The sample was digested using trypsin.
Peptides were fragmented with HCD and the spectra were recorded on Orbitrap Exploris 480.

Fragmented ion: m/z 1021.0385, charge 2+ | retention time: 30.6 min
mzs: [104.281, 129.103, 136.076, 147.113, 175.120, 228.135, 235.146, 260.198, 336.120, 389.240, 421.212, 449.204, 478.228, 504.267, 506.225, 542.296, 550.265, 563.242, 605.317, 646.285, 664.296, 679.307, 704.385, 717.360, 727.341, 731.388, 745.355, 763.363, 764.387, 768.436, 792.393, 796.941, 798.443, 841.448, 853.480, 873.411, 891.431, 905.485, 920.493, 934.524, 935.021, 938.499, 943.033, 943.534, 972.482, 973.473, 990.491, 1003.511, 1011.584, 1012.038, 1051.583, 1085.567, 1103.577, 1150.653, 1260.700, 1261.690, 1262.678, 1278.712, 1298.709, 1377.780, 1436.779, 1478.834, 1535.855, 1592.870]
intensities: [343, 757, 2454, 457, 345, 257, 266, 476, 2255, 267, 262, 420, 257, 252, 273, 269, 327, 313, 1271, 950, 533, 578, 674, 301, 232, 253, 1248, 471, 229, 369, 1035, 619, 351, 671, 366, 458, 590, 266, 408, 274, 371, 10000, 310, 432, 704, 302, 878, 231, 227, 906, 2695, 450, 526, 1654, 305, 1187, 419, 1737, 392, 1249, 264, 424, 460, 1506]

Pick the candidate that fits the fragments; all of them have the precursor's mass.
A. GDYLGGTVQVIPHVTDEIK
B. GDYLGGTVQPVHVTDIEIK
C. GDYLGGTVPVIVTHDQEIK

A: GDYLGGTVQVIPHVTDEIK.

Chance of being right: 0.99
Fragment annotation:
147.11: y1
260.20: y2
389.24: y3
504.27: y4
605.32: y5
704.39: y6
841.45: y7
938.50: y8
1051.58: y9
1150.65: y10
1278.71: y11
1377.78: y12
1478.83: y13
1535.86: y14
768.44: y14++
1592.87: y15
796.94: y15++
853.48: y16++
935.02: y17++
336.12: b3
449.20: b4
506.23: b5
563.24: b6
664.30: b7
763.36: b8
891.43: b9
990.49: b10
1103.58: b11
129.10: y1-H2O
920.49: y8-H2O
1260.70: y11-H2O
1261.69: y11-NH3
646.29: b7-H2O
745.36: b8-H2O
873.41: b9-H2O
972.48: b10-H2O
973.47: b10-NH3
1085.57: b11-H2O
421.21: a4
1012.04: p-H2O++
228.14: VQ internal
550.27: PHVTD internal
679.31: PHVTDE internal
136.08: immonium Y